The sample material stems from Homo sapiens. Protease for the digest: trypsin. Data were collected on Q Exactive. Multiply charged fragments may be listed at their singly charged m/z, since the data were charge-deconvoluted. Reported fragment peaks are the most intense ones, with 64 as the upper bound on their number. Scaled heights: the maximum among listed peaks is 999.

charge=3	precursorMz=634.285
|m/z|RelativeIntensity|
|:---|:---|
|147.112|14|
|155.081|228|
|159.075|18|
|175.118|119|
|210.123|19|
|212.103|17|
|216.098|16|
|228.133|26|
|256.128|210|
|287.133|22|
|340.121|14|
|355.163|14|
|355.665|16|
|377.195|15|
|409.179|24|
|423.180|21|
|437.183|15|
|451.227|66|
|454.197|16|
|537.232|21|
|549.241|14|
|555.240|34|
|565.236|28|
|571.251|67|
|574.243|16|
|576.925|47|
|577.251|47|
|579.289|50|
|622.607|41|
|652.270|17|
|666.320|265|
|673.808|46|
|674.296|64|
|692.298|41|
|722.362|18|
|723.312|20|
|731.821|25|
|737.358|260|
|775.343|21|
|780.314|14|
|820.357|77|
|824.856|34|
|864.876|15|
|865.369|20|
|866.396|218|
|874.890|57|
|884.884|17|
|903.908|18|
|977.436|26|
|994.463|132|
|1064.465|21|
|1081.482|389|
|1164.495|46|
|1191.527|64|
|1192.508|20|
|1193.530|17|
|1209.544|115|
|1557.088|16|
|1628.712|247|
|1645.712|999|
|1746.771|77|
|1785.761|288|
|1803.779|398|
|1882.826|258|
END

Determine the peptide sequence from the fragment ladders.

The precursor ion (m/z 634.285, charge 3+) has a neutral mass of 1899.833 Da.

y series, read from the C-terminus, starting from water plus a proton (19.018):
y1 175.118: +156.100 = R
y3 451.227: +276.109 = a gap consistent with E + F
y4 579.289: +128.062 = Q
y5 666.320: +87.031 = S
y6 737.358: +71.038 = A
y7 866.396: +129.038 = E
y8 994.463: +128.067 = Q
y9 1081.482: +87.019 = S
y10 1209.544: +128.062 = Q
y(n) 1645.712: +436.168 = a stretch that the mass alone does not identify
y(n) 1746.771: +101.059 = T
y(n) 1803.779: +57.008 = G
Last y ion to MH+: 97.06 = P

b ladder, starting at 1.007 for a proton, read from the N-terminus:
b2 155.081: +154.074 = a gap consistent with G + P
b3 256.128: +101.047 = T
b(n) 555.240: +299.112 = a stretch that the mass alone does not identify
b(n) 692.298: +137.058 = H
b(n) 820.357: +128.059 = Q
b(n) 1164.495: +344.138 = a stretch that the mass alone does not identify

Result: PGT[299.112]HQSQEASQ[276.109]R, incomplete where a mass is shown.

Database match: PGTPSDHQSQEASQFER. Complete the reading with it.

The gap of 299.112 is PSD, calculated 299.112.
The gap of 276.109 is FE, calculated 276.111.
Whole peptide: calculated 1899.835 Da, measured 1899.833.

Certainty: near certain
Annotation: y(1) 175.118, y(3) 451.227, y(4) 579.289, y(5) 666.320, y(6) 737.358, y(7) 866.396, y(8) 994.463, y(9) 1081.482, y(10) 1209.544, y(11)(2+) 673.808, y(14) 1645.712, y(14)(3+) 549.241, y(15) 1746.771, y(16) 1803.779, b(2) 155.081, b(3) 256.128, b(6) 555.240, b(7) 692.298, b(8) 820.357, b(9)(2+) 454.197, b(11) 1164.495, y(2)-NH3 287.133, y(8)-NH3 977.436, y(9)-NH3 1064.465, y(10)-H2O 1191.527, y(10)-NH3 1192.508, y(14)-NH3 1628.712, y(15)-H2O(2+) 864.876, y(15)-NH3(2+) 865.369, y(16)-H2O 1785.761, b(6)-H2O 537.232, b(7)-H2O 674.296, b(11)-NH3(2+) 574.243, a(3) 228.133, int(GT) 159.075, int(QS) 216.098, int(PSDHQ) 565.236, int(PSDHQS) 652.270